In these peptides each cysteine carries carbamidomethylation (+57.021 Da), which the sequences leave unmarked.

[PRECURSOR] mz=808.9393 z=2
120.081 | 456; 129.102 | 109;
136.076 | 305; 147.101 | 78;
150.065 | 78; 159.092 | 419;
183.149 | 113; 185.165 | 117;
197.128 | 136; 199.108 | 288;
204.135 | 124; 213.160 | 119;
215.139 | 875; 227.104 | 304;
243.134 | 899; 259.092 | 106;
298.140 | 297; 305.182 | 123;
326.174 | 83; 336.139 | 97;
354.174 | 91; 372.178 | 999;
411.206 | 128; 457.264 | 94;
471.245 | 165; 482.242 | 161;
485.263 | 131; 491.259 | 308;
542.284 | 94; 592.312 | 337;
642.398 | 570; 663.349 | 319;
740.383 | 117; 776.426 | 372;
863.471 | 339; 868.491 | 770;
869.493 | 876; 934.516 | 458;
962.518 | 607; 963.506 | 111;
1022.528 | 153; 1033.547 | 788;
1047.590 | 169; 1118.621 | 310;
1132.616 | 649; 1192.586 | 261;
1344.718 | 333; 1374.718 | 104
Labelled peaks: y1-H2O = 129.102, immonium W = 159.092, int(IV-CO) = 185.165, y2 = 204.135, int(IV) = 213.160, a2 = 215.139, b2 = 243.134, int(EE) = 259.092, y3 = 305.182, b3 = 372.178, a4 = 457.264, int(EEIV) = 471.245, b4 = 485.263, y4 = 491.259, y5 = 592.312, y6 = 663.349, y7 = 776.426, y8 = 962.518, y9 = 1033.547, y10 = 1132.616
What it could be:
- LEEIVAWLATWTGK (prob. 99%)
Modified residues: none
Formula: C77H117N17O21
Precursor mass error: +1.9 ppm
Share of listed intensity explained: 51%
Protein match: Nicotinate-nucleotide--dimethylbenzimidazole phosphoribosyltransferase (cobT, Q57DN9)
Order taken from the database: L1-E2, G13-K14

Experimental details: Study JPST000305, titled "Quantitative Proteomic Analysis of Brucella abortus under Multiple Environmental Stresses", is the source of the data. The analysed material came from Brucella abortus. Sample details: strain: 104-M; material: cells. Digestion: trypsin. Instrument: Q Exactive.